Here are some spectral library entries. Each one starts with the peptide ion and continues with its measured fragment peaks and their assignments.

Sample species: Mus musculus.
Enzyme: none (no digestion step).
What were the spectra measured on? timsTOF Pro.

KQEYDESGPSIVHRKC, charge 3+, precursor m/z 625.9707
(1876.889 100);
(1858.860 42);
(543.271 22);
(642.348 22) = y5;
(1619.760 17) = y14;
(1748.798 17);
(939.504 15) = y8;
(996.535 15) = y9;
(842.461 13) = y7;
(937.370 13);
(1729.765 12) = y15-18;
(1334.721 11);
(664.288 11) = b5;
(1083.570 10) = y10;
(1840.853 10);
(745.855 10) = y13^2;
(1755.869 10);
(1731.806 9);
(1250.420 8);
(755.428 8) = y6;
(919.368 8) = b8-18;
(1843.813 6);
(540.272 5);
(880.369 5) = b7;
(1103.455 5) = b10-18;
(1122.419 4);
(619.957 4) = parent-18^3;
(874.398 4) = y15^2;
(606.814 4) = y11^2;
(518.195 4);
(521.324 4);
(793.318 4);
(665.312 4);
(642.230 4);
(1621.730 3);
(746.337 3);
(647.253 3);
(815.272 3);
(1711.817 3);
(406.225 3) = y3;
(1625.737 3);
(539.270 3);
(592.296 3);
(730.294 3);
(508.225 3);
(922.460 2);
(442.224 2);
(775.316 2) = b6-18;
(1075.417 2);
(615.945 2);
(549.268 2) = b4;
(1583.627 2);
(240.121 2);
(536.194 2) = internal-QEYD;
(801.368 2) = y14-18^2;
(737.352 2) = y13-17^2;
(875.205 2);
(765.318 2);
(543.782 2);
(721.440 2);
(740.864 2);
(1393.195 2);
(727.878 2);
(1065.559 2) = y10-18
How sure: very strong, 99%

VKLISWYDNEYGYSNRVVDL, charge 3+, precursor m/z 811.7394
(2187.054 100) = b18;
(1022.525 90) = y9;
(802.418 53);
(1248.615 45) = b10;
(2087.998 42) = b17;
(1152.061 36);
(1185.592 33) = y10;
(2415.171 19);
(692.344 18);
(965.468 17);
(2060.025 17);
(891.426 15);
(1603.404 14);
(1151.540 14) = b19^2;
(834.403 13);
(593.292 12) = y10^2;
(727.428 12);
(1055.513 11);
(1005.519 11) = b8;
(715.404 11) = y6;
(383.262 11);
(454.335 11) = b4;
(994.945 11);
(672.338 10);
(1220.588 10);
(1431.642 9);
(541.372 9) = b5;
(1989.862 9);
(1469.667 9);
(1045.506 9);
(528.251 8);
(1153.551 8);
(584.295 8) = y10-18^2;
(3453.787 8);
(1411.664 8) = b11;
(247.130 8) = y2;
(1085.516 7) = b18-17^2;
(853.879 7) = y14^2;
(890.506 7) = b7;
(603.321 7);
(986.447 7) = b16-17^2;
(1231.580 6) = b10-17;
(1325.907 6);
(1080.536 6);
(1095.046 6);
(420.691 6);
(893.461 6);
(763.841 6) = y13-17^2;
(578.238 6);
(470.259 6);
(696.678 5);
(1094.159 5);
(601.365 5) = y5;
(649.323 5);
(346.195 5) = y3;
(1943.911 5);
(1094.278 5);
(641.284 5);
(522.176 5) = internal-YDNE;
(527.762 5);
(791.056 5);
(638.352 5);
(666.246 5);
(1413.600 5)
How sure: very strong, 99%

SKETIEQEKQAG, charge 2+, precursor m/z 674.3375
(1348.661 100);
(1183.604 36);
(1272.634 36) = b11;
(1201.596 29) = b10;
(1347.461 20);
(665.818 17) = parent-17^2;
(625.294 17);
(789.369 15) = y7;
(1132.506 14);
(945.449 12) = b8;
(660.328 10) = y6;
(628.804 10);
(1003.500 9) = y9;
(688.348 8) = b6;
(532.261 8);
(1330.462 8);
(1219.588 8);
(855.425 8);
(345.176 7) = b3;
(403.219 7);
(560.322 7);
(1073.539 7) = b9;
(665.316 7);
(907.366 7);
(541.298 7) = b5-18;
(857.411 6);
(1459.642 6);
(585.291 6);
(714.326 6);
(643.296 5) = y6-17;
(834.384 5);
(739.359 5);
(531.304 5);
(986.431 5);
(901.454 5);
(480.227 5);
(537.271 5) = b9^2;
(387.151 5) = internal-EQE;
(772.309 5);
(559.295 5);
(756.385 4);
(526.252 4);
(780.407 4);
(886.424 4);
(816.422 4);
(843.416 4);
(872.405 4);
(564.268 4);
(519.207 4);
(969.439 4);
(666.673 4);
(592.445 4);
(546.273 4);
(999.434 4);
(987.499 3);
(472.245 3);
(216.126 3);
(587.317 3);
(601.191 3);
(911.453 3);
(557.180 3);
(804.442 3);
(691.280 3);
(839.421 3)
How sure: very strong, 99%